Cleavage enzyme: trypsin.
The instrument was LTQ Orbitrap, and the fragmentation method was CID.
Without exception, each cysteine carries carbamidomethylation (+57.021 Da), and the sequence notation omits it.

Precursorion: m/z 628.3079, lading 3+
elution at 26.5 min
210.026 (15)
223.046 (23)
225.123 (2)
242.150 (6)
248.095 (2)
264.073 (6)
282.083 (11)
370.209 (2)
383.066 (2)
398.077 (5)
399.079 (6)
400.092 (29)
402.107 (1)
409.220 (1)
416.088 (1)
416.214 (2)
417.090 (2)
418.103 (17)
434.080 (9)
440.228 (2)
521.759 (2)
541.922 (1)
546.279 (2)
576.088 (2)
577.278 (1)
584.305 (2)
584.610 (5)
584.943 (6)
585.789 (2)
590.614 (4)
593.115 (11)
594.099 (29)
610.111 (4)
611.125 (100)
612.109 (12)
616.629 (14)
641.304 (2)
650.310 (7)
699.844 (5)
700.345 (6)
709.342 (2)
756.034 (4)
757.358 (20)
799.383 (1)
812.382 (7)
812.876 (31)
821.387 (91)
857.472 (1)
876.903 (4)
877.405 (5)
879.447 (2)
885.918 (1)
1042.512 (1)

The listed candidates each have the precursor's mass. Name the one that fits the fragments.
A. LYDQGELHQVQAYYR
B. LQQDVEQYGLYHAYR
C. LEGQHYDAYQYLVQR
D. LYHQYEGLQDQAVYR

Answer: B, LQQDVEQYGLYHAYR.

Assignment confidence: 99%
Ion assignments: [(225.123, "b2-NH3"), (242.150, "b2"), (370.209, "b3"), (409.220, "y3"), (440.228, "y7++"), (521.759, "y8++"), (546.279, "y4"), (577.278, "y9-NH3++"), (584.305, "b5"), (585.789, "y9++"), (590.614, "y14+++"), (641.304, "y10-H2O++"), (650.310, "y10++"), (699.844, "y11++"), (700.345, "y11++ isotope"), (709.342, "y5"), (757.358, "y12++"), (812.382, "y13-H2O++"), (812.876, "y13-NH3++"), (821.387, "y13++"), (876.903, "y14-NH3++"), (877.405, "y14-NH3++ isotope"), (879.447, "y7"), (1042.512, "y8")]